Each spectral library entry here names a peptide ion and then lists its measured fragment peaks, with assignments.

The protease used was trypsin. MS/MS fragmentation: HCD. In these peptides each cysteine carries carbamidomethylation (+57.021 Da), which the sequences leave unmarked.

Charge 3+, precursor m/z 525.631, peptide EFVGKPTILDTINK
110.071	46	?
120.081	43	imm F
123.081	8	?
129.102	100	y1-H2O
130.066	12	?
130.086	8	y1-NH3
136.075	10	?
147.113	21	y1
159.077	7	?
159.091	32	?
173.129	7	?
175.119	15	?
186.124	52	?
199.108	16	?
199.181	12	?
201.123	12	?
204.102	7	?
226.119	9	?
228.134	10	?
230.116	8	?
231.113	38	?
240.136	22	?
243.146	7	y2-H2O
244.128	10	y2-NH3
249.123	43	a2
259.107	11	b2-H2O
261.156	42	y2
277.119	11	b2
285.192	9	internal VGK
294.182	7	?
312.156	11	?
330.173	11	?
358.173	8	b3-H2O
374.241	10	y3
384.223	8	internal GKPT
394.213	9	?
425.220	6	?
465.253	8	?
468.044	29	?
475.287	26	y4
483.293	8	?
507.275	8	?
507.795	16	y9++
508.765	28	?
509.273	8	?
558.301	45	?
562.268	7	?
572.305	8	y5-H2O
590.314	55	y5
607.835	16	?
623.337	9	?
650.360	62	?
661.337	7	?
700.878	10	?
703.399	42	y6
723.387	16	?
741.395	20	b7-H2O
816.480	13	y7
826.487	8	?
854.475	8	b8-H2O
917.531	12	y8
1014.582	42	y9
1016.548	14	?
1115.602	9	?
Match confidence: high

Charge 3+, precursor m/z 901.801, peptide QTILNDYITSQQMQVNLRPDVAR
124.954	5	?
125.010	4	?
136.076	5	imm Y
140.070	9	?
175.119	17	y1
184.108	8	?
185.091	14	?
194.092	6	?
199.181	4	?
202.118	9	a2
212.103	35	b2-H2O
213.087	5	b2-NH3
215.138	5	internal TI
228.135	5	internal LN
230.079	6	internal ND
230.114	29	b2
280.166	5	?
299.173	5	?
307.177	9	?
308.160	13	?
315.204	5	a3
325.187	25	b3-H2O
326.176	6	b3-NH3
343.159	6	internal LND
343.203	15	?
345.224	38	y3
393.141	7	internal NDY
411.261	5	?
438.270	7	b4-H2O
439.257	7	b4-NH3
461.205	5	?
506.227	4	internal LNDY
557.304	15	y5
649.857	6	y11++
667.344	9	b6-H2O
668.327	16	b6-NH3
713.879	9	y12++
777.913	9	y13++
821.427	30	y14++
863.942	5	?
871.952	99	y15++
873.432	4	?
889.794	4	?
890.126	14	?
895.796	55	precursor-H2O+++
923.508	7	y8-NH3
928.493	52	y16++
1001.519	6	y17-NH3++
1010.025	69	y17++
1067.546	50	y18++
1068.034	50	?
1068.506	13	?
1107.533	4	?
1116.048	17	y19-NH3++
1116.525	10	?
1124.563	100	y19++
1126.077	5	?
1130.046	9	?
1172.595	9	y20-NH3++
1181.102	75	y20++
1186.596	7	?
1229.635	5	b21++
1237.647	37	y21++
1288.172	6	y22++
Match confidence: high

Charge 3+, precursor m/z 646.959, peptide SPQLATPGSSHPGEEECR
110.071	34	imm H
129.102	46	?
130.086	44	?
136.075	92	?
147.113	67	?
152.082	62	?
157.097	23	a2
180.076	14	?
185.092	14	b2
226.118	17	?
245.076	9	?
249.099	15	?
267.109	14	?
292.164	14	?
310.176	82	?
313.150	14	b3
335.149	8	y2
423.260	19	?
426.233	10	b4
438.211	8	?
438.680	13	y7++
466.202	14	internal PGSSH
507.207	10	y8++
552.301	23	?
598.273	8	?
600.271	12	?
607.277	38	?
616.284	44	?
621.267	10	?
628.245	12	?
630.272	9	?
632.267	17	?
638.781	9	?
639.276	50	?
662.268	9	y12-H2O++
671.277	88	y12++
721.800	23	y13++
743.277	55	?
744.259	11	?
748.311	9	y14-H2O++
757.322	13	y14++
779.294	11	y6
809.304	8	?
813.866	12	y15++
844.317	12	?
855.305	8	?
864.410	8	?
869.380	8	y16-NH3++
872.319	100	?
873.307	22	?
876.350	88	y7
922.391	10	?
957.410	29	?
965.460	24	?
968.377	10	?
985.404	97	?
986.386	23	?
1013.430	11	?
1029.449	25	?
1052.485	19	?
1116.487	21	?
1120.472	13	?
1148.466	31	?
1341.546	15	y12
Match confidence: high